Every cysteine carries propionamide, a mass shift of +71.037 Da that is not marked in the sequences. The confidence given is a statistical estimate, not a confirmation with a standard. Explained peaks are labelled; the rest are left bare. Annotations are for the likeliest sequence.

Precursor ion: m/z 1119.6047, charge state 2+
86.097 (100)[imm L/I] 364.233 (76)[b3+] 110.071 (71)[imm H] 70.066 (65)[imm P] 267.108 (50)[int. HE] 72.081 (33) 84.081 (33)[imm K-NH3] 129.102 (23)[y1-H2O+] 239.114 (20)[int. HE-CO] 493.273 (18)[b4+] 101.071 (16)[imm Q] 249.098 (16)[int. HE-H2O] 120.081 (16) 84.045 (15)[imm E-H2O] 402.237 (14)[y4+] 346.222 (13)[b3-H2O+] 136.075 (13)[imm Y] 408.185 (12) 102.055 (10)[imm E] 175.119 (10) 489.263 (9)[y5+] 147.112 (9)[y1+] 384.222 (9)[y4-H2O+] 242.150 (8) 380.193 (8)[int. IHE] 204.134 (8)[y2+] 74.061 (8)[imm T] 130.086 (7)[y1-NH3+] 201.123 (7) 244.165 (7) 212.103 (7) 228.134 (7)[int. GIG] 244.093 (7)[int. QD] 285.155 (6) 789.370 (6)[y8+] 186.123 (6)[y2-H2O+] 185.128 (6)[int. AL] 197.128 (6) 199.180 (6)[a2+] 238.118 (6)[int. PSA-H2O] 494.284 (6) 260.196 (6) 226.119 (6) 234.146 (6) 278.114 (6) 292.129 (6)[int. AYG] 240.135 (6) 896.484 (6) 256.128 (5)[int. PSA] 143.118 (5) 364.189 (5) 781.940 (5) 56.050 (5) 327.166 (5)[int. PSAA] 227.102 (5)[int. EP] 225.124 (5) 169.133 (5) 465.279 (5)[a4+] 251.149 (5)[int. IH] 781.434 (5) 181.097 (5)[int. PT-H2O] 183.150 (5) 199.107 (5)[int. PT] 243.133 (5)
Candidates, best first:
#1 LIHEPSAALLAYGIGQDSPTGK (confidence 0.90)
Molecular formula: C100H160N26O32 | Cleavages seen: 7 of 21 | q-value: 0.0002 | From protein: Heat shock 70 kDa protein 14 (HSPA14, Q0VDF9) | Organism: Homo sapiens

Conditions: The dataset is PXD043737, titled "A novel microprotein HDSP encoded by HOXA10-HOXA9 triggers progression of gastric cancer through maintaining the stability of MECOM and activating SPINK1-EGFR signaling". Source organism: Homo sapiens. The proteins had been digested by trypsin. Fragmentation by HCD; spectra measured on Q Exactive HF.